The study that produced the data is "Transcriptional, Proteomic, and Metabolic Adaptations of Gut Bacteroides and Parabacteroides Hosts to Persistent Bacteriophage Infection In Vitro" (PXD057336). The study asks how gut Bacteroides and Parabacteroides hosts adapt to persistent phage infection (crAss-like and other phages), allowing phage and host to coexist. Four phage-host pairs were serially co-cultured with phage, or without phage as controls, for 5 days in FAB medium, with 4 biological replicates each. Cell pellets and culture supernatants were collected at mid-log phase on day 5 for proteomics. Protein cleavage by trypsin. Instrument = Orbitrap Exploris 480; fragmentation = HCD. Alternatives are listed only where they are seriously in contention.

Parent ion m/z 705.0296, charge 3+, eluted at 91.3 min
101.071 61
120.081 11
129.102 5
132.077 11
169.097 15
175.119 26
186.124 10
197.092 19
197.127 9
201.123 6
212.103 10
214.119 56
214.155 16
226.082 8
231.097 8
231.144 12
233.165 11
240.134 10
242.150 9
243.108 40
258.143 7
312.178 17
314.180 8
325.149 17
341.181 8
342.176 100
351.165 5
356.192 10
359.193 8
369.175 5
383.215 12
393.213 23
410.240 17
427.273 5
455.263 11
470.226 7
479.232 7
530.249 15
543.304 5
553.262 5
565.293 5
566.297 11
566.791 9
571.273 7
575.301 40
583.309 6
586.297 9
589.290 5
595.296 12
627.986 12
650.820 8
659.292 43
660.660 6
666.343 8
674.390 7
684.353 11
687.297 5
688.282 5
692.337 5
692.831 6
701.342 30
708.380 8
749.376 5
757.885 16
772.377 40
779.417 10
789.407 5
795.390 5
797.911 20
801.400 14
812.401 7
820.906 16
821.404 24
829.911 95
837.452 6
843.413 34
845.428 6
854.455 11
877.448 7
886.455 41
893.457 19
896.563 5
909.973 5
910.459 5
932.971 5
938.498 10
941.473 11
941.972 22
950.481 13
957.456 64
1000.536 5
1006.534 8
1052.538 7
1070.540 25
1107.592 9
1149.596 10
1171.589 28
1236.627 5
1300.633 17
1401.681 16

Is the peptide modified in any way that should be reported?
Yes, it bears oxidation on M16.

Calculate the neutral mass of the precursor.
2112.067 Da [(m/z − 1.00728) × 3].

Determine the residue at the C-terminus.
Residue: arginine (R).

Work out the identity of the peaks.
175.119: y1
312.178: y2
383.215: y3
530.249: y4
659.292: y5
772.377: y6
843.413: y7
957.456: y8
479.232: y8++
1070.540: y9
1171.589: y10
586.297: y10++
1300.633: y11
650.820: y11++
1401.681: y12
701.342: y12++
757.885: y13++
801.400: y14++
829.911: y15++
886.455: y16++
950.481: y17++
214.119: b2
342.176: b3
455.263: b4
595.296: y5-CH4SO
708.380: y6-CH4SO
779.417: y7-CH4SO
893.457: y8-CH4SO
470.226: y8-H2O++
1052.538: y9-H2O
1107.592: y10-CH4SO
1236.627: y11-CH4SO
692.337: y12-H2O++
692.831: y12-NH3++
749.376: y13-NH3++
797.911: y15-CH4SO++
820.906: y15-H2O++
821.404: y15-NH3++
854.455: y16-CH4SO++
877.448: y16-H2O++
941.473: y17-H2O++
941.972: y17-NH3++
197.092: b2-NH3
325.149: b3-NH3
186.124: a2
314.180: a3
201.123: internal SL
214.155: internal QI-CO
231.097: internal TE
240.134: internal IGS-H2O
242.150: internal QI
243.108: internal NQ
258.143: internal IGS
356.192: internal NQI
359.193: internal GSLT
101.071: imm Q

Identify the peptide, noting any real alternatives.
VNQIGSLTETLNAIEM[Oxidation]AHR (prob. 99%)

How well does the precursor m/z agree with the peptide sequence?
Error +1.7 ppm vs. calculated m/z 705.0284.

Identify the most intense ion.
Peak at m/z 342.176, assigned b3: the first 3 residues (VNQ), charge 1+.

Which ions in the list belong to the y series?
y1, y2, y3, y4, y5, y6, y7, y8, y9, y10, y11, y12, y13, y14, y15, y16 and y17.

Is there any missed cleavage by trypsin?
Missed cleavages: none.